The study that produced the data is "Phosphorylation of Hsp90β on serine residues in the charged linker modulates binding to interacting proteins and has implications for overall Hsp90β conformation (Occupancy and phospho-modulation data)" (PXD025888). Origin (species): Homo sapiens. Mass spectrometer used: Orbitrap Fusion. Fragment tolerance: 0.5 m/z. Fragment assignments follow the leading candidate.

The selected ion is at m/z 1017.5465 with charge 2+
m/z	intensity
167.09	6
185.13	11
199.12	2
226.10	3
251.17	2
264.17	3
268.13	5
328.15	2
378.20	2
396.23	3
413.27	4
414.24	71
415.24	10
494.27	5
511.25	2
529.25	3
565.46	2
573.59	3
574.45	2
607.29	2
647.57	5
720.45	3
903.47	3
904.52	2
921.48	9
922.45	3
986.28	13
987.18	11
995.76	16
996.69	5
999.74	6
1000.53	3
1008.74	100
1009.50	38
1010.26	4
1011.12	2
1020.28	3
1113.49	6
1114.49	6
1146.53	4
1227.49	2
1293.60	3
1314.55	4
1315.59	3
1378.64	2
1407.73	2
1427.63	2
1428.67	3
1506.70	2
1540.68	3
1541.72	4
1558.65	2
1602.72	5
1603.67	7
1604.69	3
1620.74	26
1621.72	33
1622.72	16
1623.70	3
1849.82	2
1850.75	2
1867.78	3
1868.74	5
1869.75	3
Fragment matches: y1 (185.13); y4 (414.24); y5 (529.25); y10 (1113.49); y11 (1227.49); y12 (1314.55); y14 (1540.68); b2 (264.17); b4 (494.27); b5 (607.29); b6 (720.45); b8 (921.48); b10 (1146.53); b11 (1293.60); b14 (1620.74); y1-H2O (167.09); y2-H2O (268.13); y4-H2O (396.23); y5-H2O (511.25); b8-H2O (903.47); prec-H2O 2+ (1008.74); y4 13C (415.24); b8 13C (922.45); y10 13C (1114.49); y12 13C (1315.59); y14 13C (1541.72)
Match: R(+10.01)PTELLSNPQFIVDGATR(+10.01)
Confidence: 0.99
Chemical formula: C76[13C]12H144N18[15N]8O28
Calculated mass: 2033.0809 Da
Explained intensity: 57%
Bonds covered: 11 of 17
Source protein: Calpain-1 catalytic subunit (CAPN1, P07384)
Protein positions: 87-104
Protein's organism: Homo sapiens
Observed mass: 2033.078 Da
Order not shown by the fragments: R1-P2, T3-E4, P9-Q10, I12-V13, G15-T17